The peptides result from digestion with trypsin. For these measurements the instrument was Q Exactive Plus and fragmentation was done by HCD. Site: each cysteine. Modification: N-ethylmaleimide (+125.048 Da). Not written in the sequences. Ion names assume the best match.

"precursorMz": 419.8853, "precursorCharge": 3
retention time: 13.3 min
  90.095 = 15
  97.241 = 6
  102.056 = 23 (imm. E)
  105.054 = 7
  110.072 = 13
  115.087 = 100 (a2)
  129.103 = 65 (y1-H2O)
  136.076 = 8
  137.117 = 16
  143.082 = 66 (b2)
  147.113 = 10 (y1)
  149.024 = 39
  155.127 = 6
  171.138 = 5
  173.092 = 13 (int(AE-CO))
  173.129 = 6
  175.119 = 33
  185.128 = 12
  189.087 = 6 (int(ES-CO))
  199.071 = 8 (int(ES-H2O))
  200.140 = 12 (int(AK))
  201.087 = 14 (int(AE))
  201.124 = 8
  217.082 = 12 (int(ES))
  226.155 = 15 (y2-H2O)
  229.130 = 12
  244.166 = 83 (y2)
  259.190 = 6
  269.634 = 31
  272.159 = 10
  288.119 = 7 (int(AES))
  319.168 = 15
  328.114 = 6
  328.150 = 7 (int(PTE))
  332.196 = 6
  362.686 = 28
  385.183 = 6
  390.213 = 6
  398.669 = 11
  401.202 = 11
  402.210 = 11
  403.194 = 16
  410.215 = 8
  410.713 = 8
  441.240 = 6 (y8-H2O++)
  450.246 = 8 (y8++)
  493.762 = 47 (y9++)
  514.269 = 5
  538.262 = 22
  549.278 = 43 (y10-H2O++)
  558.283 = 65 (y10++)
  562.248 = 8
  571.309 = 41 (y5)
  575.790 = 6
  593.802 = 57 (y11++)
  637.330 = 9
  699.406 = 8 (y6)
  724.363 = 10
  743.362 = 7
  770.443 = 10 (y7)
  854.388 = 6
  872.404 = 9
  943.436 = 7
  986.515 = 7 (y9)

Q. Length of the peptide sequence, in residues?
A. It has 12 residues.

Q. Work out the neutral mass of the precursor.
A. 1256.634 Da, the result of (m/z minus 1.00728) times 3.

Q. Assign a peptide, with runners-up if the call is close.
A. AAESEAKPTEPK
Confidence in the match: secure, 99%

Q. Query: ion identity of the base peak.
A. The signal at m/z 115.087 is annotated a2: the first 2 residues (AA), charge 1+, minus CO.

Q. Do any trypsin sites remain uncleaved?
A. There are none.

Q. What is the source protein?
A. Protein ref(2)P (ref(2)P, P14199), residues 277 to 288.